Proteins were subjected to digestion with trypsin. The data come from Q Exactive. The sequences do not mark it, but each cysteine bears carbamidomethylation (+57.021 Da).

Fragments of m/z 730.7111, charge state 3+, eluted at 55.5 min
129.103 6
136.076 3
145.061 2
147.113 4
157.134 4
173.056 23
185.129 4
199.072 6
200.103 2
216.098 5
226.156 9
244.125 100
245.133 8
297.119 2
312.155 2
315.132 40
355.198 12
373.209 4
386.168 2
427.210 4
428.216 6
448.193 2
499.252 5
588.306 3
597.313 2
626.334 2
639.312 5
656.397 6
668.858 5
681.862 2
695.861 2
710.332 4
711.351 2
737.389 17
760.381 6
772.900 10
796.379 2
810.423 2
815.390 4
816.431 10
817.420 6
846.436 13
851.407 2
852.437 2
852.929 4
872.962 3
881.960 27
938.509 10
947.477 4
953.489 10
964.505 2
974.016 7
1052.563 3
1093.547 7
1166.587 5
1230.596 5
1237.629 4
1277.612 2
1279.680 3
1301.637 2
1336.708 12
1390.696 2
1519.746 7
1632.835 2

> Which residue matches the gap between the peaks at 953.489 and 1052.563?
The gap comes to 99.074. The residue that fits is valine (V), residue mass 99.068.

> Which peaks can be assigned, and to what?
y1 +K = 147.113; y3 +EP = 373.209; y6 +GLI = 656.397; y7 +C = 816.431; y8 +H = 953.489; y9 +V = 1052.563; y10 +N = 1166.587; y11 +L = 1279.680; y12 +G = 1336.708; y12²⁺ = 668.858; y13²⁺ +H = 737.389; y14²⁺ +A = 772.900; y15²⁺ +F = 846.436; y16²⁺ +A = 881.960; y17²⁺ +I = 938.509; y18²⁺ +A = 974.016; b2 +DG = 173.056; b4 +AA = 315.132; b5 +I = 428.216; b6 +A = 499.252; b13 = 1237.629; b16²⁺ +HCG = 796.379; b17²⁺ +L = 852.929; y1-H2O = 129.103; y2-H2O = 226.156; y3-H2O = 355.198; y16-H2O²⁺ = 872.962; b4-H2O = 297.119; a2 = 145.061; a3 = 216.098; internal AI-CO = 157.134; internal AI = 185.129; internal GAA = 200.103; internal AFAH = 427.210

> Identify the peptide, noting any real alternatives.
DGAAIAFAHGLNVHCGLIEPK
Estimated probability: 99%

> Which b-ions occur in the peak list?
b2, b4, b5, b6, b13, b16 and b17.

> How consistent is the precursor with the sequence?
Since the calculated m/z is 730.7090, the error works out to +2.9 ppm.

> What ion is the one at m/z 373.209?
m/z: 373.209 | Ion: y3 | Description: the last 3 residues (EPK), charge 1+

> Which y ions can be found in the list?
y1, y3, y6, y7, y8, y9, y10, y11, y12, y13, y14, y15, y16, y17 and y18.